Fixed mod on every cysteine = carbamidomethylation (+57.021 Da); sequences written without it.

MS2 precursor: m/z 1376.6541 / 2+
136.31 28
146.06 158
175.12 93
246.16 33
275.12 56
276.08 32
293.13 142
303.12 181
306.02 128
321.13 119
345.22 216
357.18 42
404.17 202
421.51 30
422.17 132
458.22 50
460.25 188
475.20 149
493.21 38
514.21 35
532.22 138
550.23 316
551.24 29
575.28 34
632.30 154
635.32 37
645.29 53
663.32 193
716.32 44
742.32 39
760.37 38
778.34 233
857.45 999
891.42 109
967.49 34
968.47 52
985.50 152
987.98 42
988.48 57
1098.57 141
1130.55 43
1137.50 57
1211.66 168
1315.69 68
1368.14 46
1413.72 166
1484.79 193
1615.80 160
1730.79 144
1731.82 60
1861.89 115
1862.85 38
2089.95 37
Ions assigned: 175.12 -> y1, 246.16 -> y2, 345.22 -> y3, 460.25 -> y4, 575.28 -> y5, 632.30 -> y6, 857.45 -> y8, 985.50 -> y9, 1098.57 -> y10, 1211.66 -> y11, 1413.72 -> y13, 1484.79 -> y14, 1615.80 -> y15, 1861.89 -> y17, 987.98 -> y18++, 2089.95 -> y19, 1130.55 -> y21++, 321.13 -> b2, 422.17 -> b3, 493.21 -> b4, 550.23 -> b5, 663.32 -> b6, 778.34 -> b7, 891.42 -> b8, 1137.50 -> b10, 967.49 -> y9-H2O, 968.47 -> y9-NH3, 303.12 -> b2-H2O, 404.17 -> b3-H2O, 475.20 -> b4-H2O, 532.22 -> b5-H2O, 645.29 -> b6-H2O, 146.06 -> a1, 293.13 -> a2, 635.32 -> a6, 1368.14 -> parent-NH3++, 357.18 -> internal-AGID, 988.48 -> y18++ isotope
Call: (+42.01)-MFTAGIDLMDMASDILQPKGDDVAR (strong)
Mods: acetylation on the N-terminus
Elemental formula: C117H190N30O40S3
Calculated mass: 2751.2918 Da
Intensity explained: 87%
Backbone bonds with an ion: 20 of 24
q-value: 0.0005
Source protein: Delta(3,5)-Delta(2,4)-dienoyl-CoA isomerase, mitochondrial (ECH1, Q13011)
Position in protein: 113-137
Species: Homo sapiens

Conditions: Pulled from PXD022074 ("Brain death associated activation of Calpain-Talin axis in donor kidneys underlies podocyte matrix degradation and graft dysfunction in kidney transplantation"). The sample analysed here came from Homo sapiens. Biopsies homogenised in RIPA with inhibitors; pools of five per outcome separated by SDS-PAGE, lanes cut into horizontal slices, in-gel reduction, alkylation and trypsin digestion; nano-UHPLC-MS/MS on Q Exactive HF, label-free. Protease used: trypsin. Measurements were performed with Q Exactive HF as the instrument.